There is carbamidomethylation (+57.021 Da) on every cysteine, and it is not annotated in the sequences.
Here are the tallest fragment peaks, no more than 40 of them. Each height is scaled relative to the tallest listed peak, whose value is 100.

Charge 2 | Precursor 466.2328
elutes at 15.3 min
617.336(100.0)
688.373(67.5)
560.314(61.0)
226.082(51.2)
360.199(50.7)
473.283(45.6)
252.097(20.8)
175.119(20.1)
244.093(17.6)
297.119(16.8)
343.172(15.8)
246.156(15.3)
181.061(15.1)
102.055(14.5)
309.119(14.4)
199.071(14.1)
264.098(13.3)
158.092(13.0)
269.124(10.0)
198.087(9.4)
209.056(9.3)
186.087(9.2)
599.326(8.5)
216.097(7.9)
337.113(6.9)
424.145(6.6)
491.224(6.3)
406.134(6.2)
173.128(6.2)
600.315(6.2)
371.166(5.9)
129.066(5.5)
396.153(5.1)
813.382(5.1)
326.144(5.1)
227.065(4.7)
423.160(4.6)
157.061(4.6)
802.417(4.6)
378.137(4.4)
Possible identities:
1. ENAGSINAR | firm, 99%
Modified residues: none; Chemical formula: C36H62N14O15; Calculated mass: 930.4519 Da; Precursor mass error: -0.9 ppm; Intensity explained: 76%; Bonds covered: 8 of 8; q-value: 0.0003; Neutral mass: 930.451 Da; Order not fixed by the main ion series: none
Peak labels:
175.119  y1
246.156  y2
360.199  y3
473.283  y4
560.314  y5
617.336  y6
688.373  y7
802.417  y8
244.093  b2
158.092  y1-NH3
343.172  y3-NH3
599.326  y6-H2O
600.315  y6-NH3
226.082  b2-H2O
227.065  b2-NH3
297.119  b3-H2O
102.055  a1
216.097  a2
129.066  int AG
186.087  int NA

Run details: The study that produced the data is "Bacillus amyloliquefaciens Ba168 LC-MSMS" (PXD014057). The sample derives from Bacillus amyloliquefaciens. Sample conditions: strain: Ba168 (CGMCC 6462); material: culture supernatant proteins; medium: inorganic nitrogen medium (glucose, ammonium sulfate); time: 72 h; extract: ammonium sulfate precipitate, tryptic digest. Protease for the digest: trypsin. Recorded on Q Exactive.